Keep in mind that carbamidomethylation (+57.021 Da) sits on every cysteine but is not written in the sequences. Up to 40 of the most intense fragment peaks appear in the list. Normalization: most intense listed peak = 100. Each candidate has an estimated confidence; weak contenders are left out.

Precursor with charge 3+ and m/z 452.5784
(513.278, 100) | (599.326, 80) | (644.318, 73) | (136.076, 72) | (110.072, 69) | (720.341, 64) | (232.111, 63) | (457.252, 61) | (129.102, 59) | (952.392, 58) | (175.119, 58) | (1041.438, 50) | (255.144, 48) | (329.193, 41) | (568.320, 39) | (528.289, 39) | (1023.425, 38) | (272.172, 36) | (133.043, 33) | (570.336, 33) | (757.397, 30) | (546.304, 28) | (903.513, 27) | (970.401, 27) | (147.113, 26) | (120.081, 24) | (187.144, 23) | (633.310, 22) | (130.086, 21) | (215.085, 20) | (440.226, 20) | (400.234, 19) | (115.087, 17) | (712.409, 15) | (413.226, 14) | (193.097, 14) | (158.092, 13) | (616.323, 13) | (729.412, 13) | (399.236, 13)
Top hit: IRQDMIAQQPR [99%]
Modifications: none
Theoretical neutral mass: 1354.7140 Da
Error: -0.4 ppm
Explained intensity: 36%
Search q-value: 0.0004
Measured neutral mass: 1354.713 Da
Matched peaks:
b4	513.278
y5	599.326
b5	644.318
y1	175.119
y2-NH3	255.144
y4	528.289
y2	272.172
b6	757.397
y3	400.234
y6	712.409
y1-NH3	158.092
a5	616.323
a6	729.412

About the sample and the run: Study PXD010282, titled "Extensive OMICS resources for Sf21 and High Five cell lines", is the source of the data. The study's record names Spodoptera frugiperda and Trichoplusia ni. Sample details: strain: Sf21; material: cells; extract: tryptic peptides, high pH reversed-phase prefractionated; method: MaxQuant Andromeda peak list, HCD FTMS. enzyme=trypsin. These are deconvoluted peaks, so an ion of higher charge, the precursor included, can appear at its 1+ m/z.